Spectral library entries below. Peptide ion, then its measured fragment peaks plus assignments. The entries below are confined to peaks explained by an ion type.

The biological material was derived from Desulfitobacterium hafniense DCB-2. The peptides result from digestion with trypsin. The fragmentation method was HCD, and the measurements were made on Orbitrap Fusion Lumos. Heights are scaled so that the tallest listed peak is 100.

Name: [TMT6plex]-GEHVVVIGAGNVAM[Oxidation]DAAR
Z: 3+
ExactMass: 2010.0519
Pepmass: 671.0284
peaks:
175.120 7 "y(1)",
230.171 100 "cleaved tag",
277.152 40 "b(3) 2+",
287.193 8 "b(1)",
317.195 14 "y(3)",
326.686 46 "b(4) 2+",
376.221 35 "b(5) 2+",
416.237 14 "b(2)",
425.755 8 "b(6) 2+",
525.301 8 "a(3)",
553.296 64 "b(3)",
586.297 9 "y(6)-CH4SO",
652.365 22 "b(4)",
751.433 15 "b(5)",
850.502 7 "b(6)",
856.431 11 "y(9)-CH4SO",
984.490 32 "y(11)-CH4SO",
1048.489 9 "y(11)",
1097.575 13 "y(12)-CH4SO",
1196.643 7 "y(13)-CH4SO"
//
How sure: 99%

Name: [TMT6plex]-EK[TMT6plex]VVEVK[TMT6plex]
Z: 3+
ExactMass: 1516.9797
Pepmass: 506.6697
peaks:
230.171 100 "cleaved tag",
331.219 11 "a(1)",
358.741 24 "b(2) 2+",
359.215 23 "b(1)",
376.278 59 "y(1)",
408.276 30 "b(3) 2+",
457.810 23 "b(4) 2+",
475.347 36 "y(2)",
522.332 51 "b(5) 2+",
571.866 11 "b(6) 2+",
572.368 13 "b(6) 2+ iso1",
580.398 20 "y(6) 2+",
586.380 11 "y(3)-H2O",
604.390 38 "y(3)",
703.459 35 "y(4)",
716.475 7 "b(2)",
802.528 16 "y(5)",
815.544 9 "b(3)",
914.613 10 "b(4)",
1043.656 19 "b(5)"
//
How sure: 99%

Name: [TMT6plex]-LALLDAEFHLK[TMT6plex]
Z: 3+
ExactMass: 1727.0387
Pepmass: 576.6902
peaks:
102.055 7 "E immonium",
110.072 66 "H immonium",
120.081 36 "F immonium",
159.077 2 "internal-DA-CO",
187.072 2 "internal-DA",
201.088 4 "internal-AE",
223.156 9 "internal-HL-CO",
229.119 5 "internal-LD",
230.171 36 "cleaved tag",
251.151 8 "internal-HL",
257.141 7 "internal-FH-CO",
285.136 14 "internal-FH",
313.714 32 "y(3) 2+",
315.261 7 "a(1)",
316.115 2 "internal-DAE",
342.203 2 "internal-LLD",
343.256 17 "b(1)",
359.250 2 "y(1)-NH3",
376.277 70 "y(1)",
386.298 3 "a(2)",
387.249 4 "y(4) 2+",
398.220 2 "internal-FHL",
414.179 2 "internal-EFH",
414.293 30 "b(2)",
487.289 2 "y(6) 2+",
487.791 3 "y(6) 2+ iso1",
489.362 100 "y(2)",
499.383 5 "a(3)",
527.378 45 "b(3)",
626.421 33 "y(3)",
640.462 21 "b(4)",
755.489 72 "b(5)",
773.491 11 "y(4)",
798.531 2 "a(6)",
826.527 30 "b(6)",
902.533 3 "y(5)",
927.574 9 "a(7)",
955.570 46 "b(7)",
973.569 3 "y(6)",
1074.643 5 "a(8)",
1088.597 3 "y(7)",
1089.602 3 "y(7) iso1",
1102.639 15 "b(8)",
1103.642 16 "b(8) iso1"
//
How sure: 99%

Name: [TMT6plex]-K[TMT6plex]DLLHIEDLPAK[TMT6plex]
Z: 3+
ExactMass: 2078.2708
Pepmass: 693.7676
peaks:
110.072 83 "H immonium",
223.156 14 "internal-LH-CO",
230.171 87 "cleaved tag",
251.151 8 "internal-LH",
351.733 45 "b(2) 2+",
376.278 68 "y(1)",
408.275 25 "b(3) 2+",
430.289 7 "y(2)-NH3",
447.316 14 "y(2)",
464.817 38 "b(4) 2+",
495.222 9 "internal-HIED",
533.348 57 "b(5) 2+",
544.369 100 "y(3)",
589.890 10 "b(6) 2+",
654.413 9 "b(7) 2+",
657.453 30 "y(4)",
702.459 27 "b(2)",
711.925 43 "b(8) 2+",
712.427 55 "b(8) 2+ iso1",
772.483 12 "y(5)",
815.542 17 "b(3)",
900.631 12 "a(4)",
901.523 34 "y(6)",
928.628 31 "b(4)",
1014.606 14 "y(7)",
1422.832 9 "b(8)"
//
How sure: 99%

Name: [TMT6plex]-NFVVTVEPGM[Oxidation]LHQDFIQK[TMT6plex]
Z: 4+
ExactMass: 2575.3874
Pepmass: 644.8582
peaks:
102.055 4 "E immonium",
110.072 11 "H immonium",
120.081 11 "F immonium",
155.082 5 "internal-PG",
173.129 22 "internal-VT-CO",
183.114 9 "internal-VT-H2O",
201.124 13 "internal-VT",
229.119 4 "internal-VE",
230.171 19 "cleaved tag",
251.152 5 "internal-LH",
266.126 5 "internal-HQ",
302.118 12 "internal-PGM[Oxidation]",
344.215 27 "b(1)",
376.278 30 "y(1)",
381.154 5 "internal-HQD",
415.203 4 "internal-PGM[Oxidation]L",
463.289 19 "a(2)",
487.311 10 "y(2)-NH3",
491.284 92 "b(2)",
504.337 48 "y(2)",
552.263 5 "internal-PGM[Oxidation]LH",
562.358 12 "a(3)",
572.822 14 "y(7) 2+",
590.353 100 "b(3)",
617.422 18 "y(3)",
661.427 4 "a(4)",
689.422 60 "b(4)",
699.394 5 "y(10)-CH4SO 2+",
731.394 3 "y(10) 2+",
747.921 41 "y(11)-CH4SO 2+",
764.490 26 "y(4)",
772.460 57 "b(5)-H2O",
779.920 26 "y(11) 2+",
790.470 41 "b(5)",
835.436 6 "y(12)-H2O 2+",
871.528 7 "b(6)-H2O",
879.518 33 "y(5)",
889.539 6 "b(6)",
989.565 4 "y(6)-H2O",
990.552 9 "y(6)-NH3",
1007.577 34 "y(6)",
1018.581 7 "b(7)",
1144.636 19 "y(7)",
1257.719 4 "y(8)"
//
How sure: 99%